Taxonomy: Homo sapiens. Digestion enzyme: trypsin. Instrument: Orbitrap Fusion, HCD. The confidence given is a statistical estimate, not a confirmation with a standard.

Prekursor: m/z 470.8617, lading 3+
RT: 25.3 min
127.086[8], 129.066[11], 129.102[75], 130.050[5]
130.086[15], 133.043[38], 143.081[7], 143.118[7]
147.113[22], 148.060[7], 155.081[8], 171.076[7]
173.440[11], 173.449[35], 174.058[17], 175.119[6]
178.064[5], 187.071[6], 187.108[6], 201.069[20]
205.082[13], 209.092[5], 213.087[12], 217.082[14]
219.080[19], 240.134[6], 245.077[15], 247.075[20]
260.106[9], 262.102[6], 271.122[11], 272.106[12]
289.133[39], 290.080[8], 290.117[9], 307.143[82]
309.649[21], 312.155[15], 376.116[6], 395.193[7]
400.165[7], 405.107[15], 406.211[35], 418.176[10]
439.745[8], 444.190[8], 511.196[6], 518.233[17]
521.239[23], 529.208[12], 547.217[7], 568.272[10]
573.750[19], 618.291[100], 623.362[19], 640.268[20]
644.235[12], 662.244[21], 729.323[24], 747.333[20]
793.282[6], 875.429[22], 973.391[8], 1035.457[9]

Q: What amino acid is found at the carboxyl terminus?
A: The residue is lysine (K).

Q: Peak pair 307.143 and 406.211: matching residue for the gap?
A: The interval measures 99.068 and matches valine (V), residue mass 99.068.

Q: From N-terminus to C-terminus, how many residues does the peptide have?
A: 11 residues.

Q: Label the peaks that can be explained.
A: 618.291 (y5); 307.143 (y2); 129.102 (y1-H2O); 289.133 (y2-H2O); 133.043 (imm C(cam)); 406.211 (y3); 729.323 (y6-H2O); 521.239 (y4); 147.113 (y1); 875.429 (y7); 309.649 (y5^2); 247.075 (b2); 747.333 (y6); 640.268 (y10^2); 219.080 (a2); 573.750 (y9-H2O^2); 518.233 (y8^2); 405.107 (int. DEC(cam)); 312.155 (int. PDV); 245.077 (int. DE); 130.086 (y1-NH3); 217.082 (int. DE-CO); 213.087 (int. PD); 418.176 (int. EC(cam)K); 260.106 (int. VC(cam)); 290.117 (y2-NH3); 1035.457 (y8); 290.080 (int. EC(cam)); 400.165 (int. EC(cam)K-H2O); 547.217 (int. EC(cam)KE); 376.116 (b3); 793.282 (b6)

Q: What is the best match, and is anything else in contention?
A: MDEC(cam)KEPDVC(cam)K
Match confidence: 99%
Alternative assignments: none in contention

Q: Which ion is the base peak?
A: m/z 618.291 represents y5, namely the last 5 residues (PDVCK), charge 1+.

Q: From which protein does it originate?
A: Fibrillin-1 (FBN1, P35555), residues 2128 to 2138.

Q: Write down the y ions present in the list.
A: y1, y2, y3, y4, y5, y6, y7, y8 and y10.

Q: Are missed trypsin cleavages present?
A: The sequence shows 1: after K5.